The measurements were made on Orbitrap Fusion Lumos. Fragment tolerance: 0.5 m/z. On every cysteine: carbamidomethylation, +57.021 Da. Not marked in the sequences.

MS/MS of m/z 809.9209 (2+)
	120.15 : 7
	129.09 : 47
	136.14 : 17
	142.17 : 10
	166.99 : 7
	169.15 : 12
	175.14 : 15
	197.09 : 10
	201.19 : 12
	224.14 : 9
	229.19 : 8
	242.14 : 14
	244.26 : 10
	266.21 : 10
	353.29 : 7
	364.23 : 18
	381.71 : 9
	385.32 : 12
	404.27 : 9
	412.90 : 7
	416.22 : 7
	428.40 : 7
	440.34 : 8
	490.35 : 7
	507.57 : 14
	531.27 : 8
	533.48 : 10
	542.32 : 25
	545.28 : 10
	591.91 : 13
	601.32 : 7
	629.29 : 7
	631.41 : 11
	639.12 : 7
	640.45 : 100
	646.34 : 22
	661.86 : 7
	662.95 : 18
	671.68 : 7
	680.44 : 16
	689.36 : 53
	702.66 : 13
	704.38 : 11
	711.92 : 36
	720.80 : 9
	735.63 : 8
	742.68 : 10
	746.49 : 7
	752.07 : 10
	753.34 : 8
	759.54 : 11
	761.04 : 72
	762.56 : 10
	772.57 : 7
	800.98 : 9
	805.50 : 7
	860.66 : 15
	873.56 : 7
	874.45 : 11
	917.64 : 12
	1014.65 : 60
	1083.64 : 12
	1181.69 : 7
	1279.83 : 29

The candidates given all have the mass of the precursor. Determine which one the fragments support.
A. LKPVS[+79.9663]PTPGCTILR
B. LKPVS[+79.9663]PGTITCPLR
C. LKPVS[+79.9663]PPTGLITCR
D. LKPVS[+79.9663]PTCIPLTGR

Candidate B. Series b and y, matched ions: 10 for A, 15 for B, 11 for C and 10 for D.

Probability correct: 99%
Peaks accounted for:
  175.14 y1
  385.32 y3
  545.28 y4
  646.34 y5
  917.64 y8
  1014.65 y9
  1181.69 y10
  689.36 y12++
  242.14 b2
  702.66 b6
  629.29 y5-NH3
  1083.64 y10-H3PO4
  1279.83 y12-H3PO4
  640.45 y12-H3PO4++
  224.14 b2-H2O
  507.57 b5-H3PO4
  762.56 b8-H3PO4
  759.54 y6 or b7
  860.66 y7 or b8
  761.04 parent-H3PO4++
  800.98 parent-H2O++